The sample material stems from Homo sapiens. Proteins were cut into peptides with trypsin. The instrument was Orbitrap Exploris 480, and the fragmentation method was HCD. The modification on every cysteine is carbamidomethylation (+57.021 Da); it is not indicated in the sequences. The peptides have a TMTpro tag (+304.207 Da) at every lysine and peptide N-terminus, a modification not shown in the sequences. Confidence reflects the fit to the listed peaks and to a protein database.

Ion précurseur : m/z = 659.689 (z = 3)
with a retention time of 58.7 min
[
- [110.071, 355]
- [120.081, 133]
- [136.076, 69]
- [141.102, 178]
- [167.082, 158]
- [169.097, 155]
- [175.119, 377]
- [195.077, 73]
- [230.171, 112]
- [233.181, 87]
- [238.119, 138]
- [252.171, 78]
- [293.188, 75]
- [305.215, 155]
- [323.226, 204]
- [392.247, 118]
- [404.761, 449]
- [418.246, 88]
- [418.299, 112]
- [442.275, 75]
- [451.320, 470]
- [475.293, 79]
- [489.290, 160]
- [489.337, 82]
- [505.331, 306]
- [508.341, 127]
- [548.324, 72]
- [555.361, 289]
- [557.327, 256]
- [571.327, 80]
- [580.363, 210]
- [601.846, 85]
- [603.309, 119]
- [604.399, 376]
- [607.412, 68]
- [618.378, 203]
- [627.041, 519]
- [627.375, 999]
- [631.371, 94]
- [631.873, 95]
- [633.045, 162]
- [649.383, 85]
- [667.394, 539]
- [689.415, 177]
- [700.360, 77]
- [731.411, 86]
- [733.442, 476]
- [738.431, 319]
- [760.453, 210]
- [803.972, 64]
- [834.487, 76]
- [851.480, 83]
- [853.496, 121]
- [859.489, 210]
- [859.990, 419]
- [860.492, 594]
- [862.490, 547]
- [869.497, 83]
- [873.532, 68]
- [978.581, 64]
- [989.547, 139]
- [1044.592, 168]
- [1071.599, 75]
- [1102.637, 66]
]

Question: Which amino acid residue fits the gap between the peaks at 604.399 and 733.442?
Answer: gap=129.043; residue=glutamate (E); residue mass=129.043

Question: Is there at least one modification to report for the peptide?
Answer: Modified: yes (phosphorylation on S7).

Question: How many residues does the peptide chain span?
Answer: The peptide has 12 residues.

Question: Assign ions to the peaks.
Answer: 451.320 -> y1, 580.363 -> y2, 667.394 -> y3, 738.431 -> y4, 418.246 -> y5++, 392.247 -> b1, 505.331 -> b2, 604.399 -> b3, 733.442 -> b4, 862.490 -> b5, 649.383 -> y3-H2O, 1044.592 -> b7-H3PO4, 834.487 -> a5, 305.215 -> intact tag

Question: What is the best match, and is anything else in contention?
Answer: SLVEELS[Phospho]PASEK (0.99)

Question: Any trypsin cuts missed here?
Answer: No missed sites.

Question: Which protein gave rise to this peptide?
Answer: Bcl-2-like protein 13 (BCL2L13, Q9BXK5), residues 420 to 431.

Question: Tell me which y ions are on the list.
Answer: y1, y2, y3, y4 and y5.

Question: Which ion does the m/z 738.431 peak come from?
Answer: The identity of the m/z 738.431 peak is y4: the last 4 residues (ASEK), charge 1+.